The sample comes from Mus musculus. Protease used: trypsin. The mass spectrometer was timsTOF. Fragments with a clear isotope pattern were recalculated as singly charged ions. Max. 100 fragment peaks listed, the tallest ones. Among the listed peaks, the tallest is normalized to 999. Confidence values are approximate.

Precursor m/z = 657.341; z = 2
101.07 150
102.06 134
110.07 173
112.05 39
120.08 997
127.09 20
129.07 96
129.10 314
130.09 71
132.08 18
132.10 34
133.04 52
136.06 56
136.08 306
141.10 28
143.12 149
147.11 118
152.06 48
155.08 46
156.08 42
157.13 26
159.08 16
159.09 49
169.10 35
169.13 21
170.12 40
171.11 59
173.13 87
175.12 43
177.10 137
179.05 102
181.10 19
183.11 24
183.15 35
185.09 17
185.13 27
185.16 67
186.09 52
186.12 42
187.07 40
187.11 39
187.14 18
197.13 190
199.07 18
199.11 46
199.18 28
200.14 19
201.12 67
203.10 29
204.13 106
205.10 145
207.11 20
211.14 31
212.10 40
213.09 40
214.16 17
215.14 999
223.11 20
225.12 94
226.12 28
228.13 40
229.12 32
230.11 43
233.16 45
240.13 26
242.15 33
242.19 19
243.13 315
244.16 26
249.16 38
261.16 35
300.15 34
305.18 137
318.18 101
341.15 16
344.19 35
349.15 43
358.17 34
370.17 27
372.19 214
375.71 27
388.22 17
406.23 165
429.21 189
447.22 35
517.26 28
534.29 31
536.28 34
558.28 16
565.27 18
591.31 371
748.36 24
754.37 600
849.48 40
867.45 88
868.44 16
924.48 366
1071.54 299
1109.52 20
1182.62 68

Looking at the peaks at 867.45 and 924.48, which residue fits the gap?
The separation is 57.03, consistent with glycine (G) at residue mass 57.02.

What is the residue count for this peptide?
A total of 12 residues.

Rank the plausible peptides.
* EIFGLYGQTTGK 99%

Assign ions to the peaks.
a2 215.14, F immonium 120.08, y7 754.37, y6 591.31, y9 924.48, b2 243.13, y1-18 129.10, Y immonium 136.08, y10 1071.54, b3-18 372.19, b4-18 429.21, y4 406.23, Q immonium 101.07, internal GL-28 143.12, internal FG 205.10, internal FG-28 177.10, y3 305.18, a1 102.06, y1 147.11, y2 204.13, internal IFG 318.18, b2-18 225.12, y8 867.45, y1-17 130.09, internal GL 171.11, internal GQ 186.09, internal IF-28 233.16, internal QT 230.11, internal YGQ 349.15, y2-18 186.12, internal QT-18 212.10, y2-17 187.11, b4 447.22, internal IF 261.16, y10(2+) 536.28, y5 534.29, internal TT 203.10, y5-17 517.26, internal TT-18 185.09, y4-18 388.22, internal TG 159.08

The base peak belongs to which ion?
m/z 215.14 is a2: the first 2 residues (EI), charge 1+, minus CO.

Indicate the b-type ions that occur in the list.
b2 and b4.

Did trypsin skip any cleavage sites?
Missed sites: 0.

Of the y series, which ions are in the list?
y1, y2, y3, y4, y5, y6, y7, y8, y9 and y10.